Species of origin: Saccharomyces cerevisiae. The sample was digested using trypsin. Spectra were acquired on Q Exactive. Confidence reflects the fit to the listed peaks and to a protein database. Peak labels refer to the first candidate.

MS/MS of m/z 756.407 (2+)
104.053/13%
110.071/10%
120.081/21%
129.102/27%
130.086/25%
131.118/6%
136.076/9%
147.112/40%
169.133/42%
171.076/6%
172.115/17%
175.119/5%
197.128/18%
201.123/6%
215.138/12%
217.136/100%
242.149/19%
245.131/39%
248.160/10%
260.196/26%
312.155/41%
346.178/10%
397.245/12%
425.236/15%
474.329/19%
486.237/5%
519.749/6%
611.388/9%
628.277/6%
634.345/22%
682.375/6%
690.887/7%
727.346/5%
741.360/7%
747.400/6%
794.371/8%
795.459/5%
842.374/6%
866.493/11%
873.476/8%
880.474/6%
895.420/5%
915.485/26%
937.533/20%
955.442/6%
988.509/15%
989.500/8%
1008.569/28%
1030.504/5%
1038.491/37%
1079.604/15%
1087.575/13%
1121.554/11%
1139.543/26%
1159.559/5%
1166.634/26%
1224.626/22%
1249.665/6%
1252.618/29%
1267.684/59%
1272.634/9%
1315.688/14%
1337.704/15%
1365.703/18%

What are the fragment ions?
y1 +K = 147.112 | y2 +T = 248.160 | y4 +LI = 474.329 | y5 +H = 611.388 | y7 +FD = 873.476 | y8 +D = 988.509 | y9 +V = 1087.575 | y11 +DL = 1315.688 | b2 +PV = 197.128 | b3 +D = 312.155 | b4 +L = 425.236 | b9 = 1038.491 | b9^2 = 519.749 | b12 +LIT = 1365.703 | y1-H2O = 129.102 | y1-NH3 = 130.086 | a2 = 169.133 | a4 = 397.245 | a12 = 1337.704 | prec-H2O^2 = 747.400 | immonium H = 110.071 | immonium F = 120.081

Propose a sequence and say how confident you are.
PVDLVDFDHLITK
Chance of being right: 99%